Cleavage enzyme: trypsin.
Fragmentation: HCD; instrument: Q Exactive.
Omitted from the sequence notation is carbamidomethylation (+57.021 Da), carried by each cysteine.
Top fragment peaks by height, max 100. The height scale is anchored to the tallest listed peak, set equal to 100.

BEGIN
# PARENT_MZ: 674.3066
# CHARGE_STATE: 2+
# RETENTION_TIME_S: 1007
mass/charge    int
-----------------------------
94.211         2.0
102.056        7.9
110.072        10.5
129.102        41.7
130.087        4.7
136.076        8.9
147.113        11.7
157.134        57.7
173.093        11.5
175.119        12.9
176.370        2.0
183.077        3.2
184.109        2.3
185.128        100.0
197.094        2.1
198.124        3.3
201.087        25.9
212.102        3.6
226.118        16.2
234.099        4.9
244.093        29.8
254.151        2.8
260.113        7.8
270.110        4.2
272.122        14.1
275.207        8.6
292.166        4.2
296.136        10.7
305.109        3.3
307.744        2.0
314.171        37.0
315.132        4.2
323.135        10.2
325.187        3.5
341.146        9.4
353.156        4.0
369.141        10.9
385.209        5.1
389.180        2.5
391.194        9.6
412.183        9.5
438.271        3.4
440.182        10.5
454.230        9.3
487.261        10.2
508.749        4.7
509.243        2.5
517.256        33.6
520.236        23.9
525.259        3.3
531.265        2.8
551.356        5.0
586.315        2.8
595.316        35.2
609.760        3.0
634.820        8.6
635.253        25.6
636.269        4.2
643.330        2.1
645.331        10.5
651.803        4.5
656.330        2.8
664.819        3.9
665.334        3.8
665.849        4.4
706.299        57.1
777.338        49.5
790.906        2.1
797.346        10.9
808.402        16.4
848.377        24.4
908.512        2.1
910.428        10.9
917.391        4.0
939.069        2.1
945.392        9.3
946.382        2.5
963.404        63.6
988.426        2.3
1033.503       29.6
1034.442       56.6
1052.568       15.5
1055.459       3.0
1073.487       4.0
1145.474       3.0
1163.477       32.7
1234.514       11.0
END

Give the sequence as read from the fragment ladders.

In neutral form, the 2+ precursor at m/z 674.3066 has a mass of 1346.599 Da.

y series, C-terminal end first, starting from the mass of water plus a proton (19.018):
y1 175.119: +156.101 = R
y3 391.194: +216.075 = a gap that could be D + T, or E + S
y4 520.236: +129.042 = E
y? 706.299: +186.063 = a gap that could be W, or A + D, or E + G
y? 777.338: +71.039 = A
y? 848.377: +71.039 = A
y? 963.404: +115.027 = tentatively D
y? 1034.442: +71.038 = A
y? 1163.477: +129.035 = E
y? 1234.514: +71.037 = A
Interval from the last y ion to the full peptide (MH+): 113.09 = L/I

Here is the b series, read from the N-terminus and starting from a proton (1.007):
b2 185.128: +184.121 = a gap that could be A + L/I
b3 314.171: +129.043 = E
b4 385.209: +71.038 = A

Result: LAEA[gap 115.027]AA[gap 186.063]E[gap 216.075]R, incomplete where a mass is shown. Leu and Ile weigh the same, so both are written L.

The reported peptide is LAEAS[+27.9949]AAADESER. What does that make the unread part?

The gap of 115.027 is S[+27.9949], calculated 115.027.
The gap of 186.063 is AD, calculated 186.064.
The gap of 216.075 is SE, calculated 216.075.
The peptide's calculated mass is 1346.595 Da.

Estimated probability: 0.90
Peak annotations: 185.128: b_2, 963.404: y_9, 157.134: a_2, 706.299: y_6, 1034.442: y_10, 777.338: y_7, 314.171: b_3, 1163.477: y_11, 201.087: internal AE, 848.377: y_8, 520.236: y_4, 272.122: internal AEA, 175.119: y_1, 173.093: internal AE-CO, 1234.514: y_12, 391.194: y_3, 945.392: y_9-H2O, 102.056: imm(E), 385.209: b_4, 183.077: internal AE-H2O, 1145.474: y_11-H2O, 946.382: y_9-NH3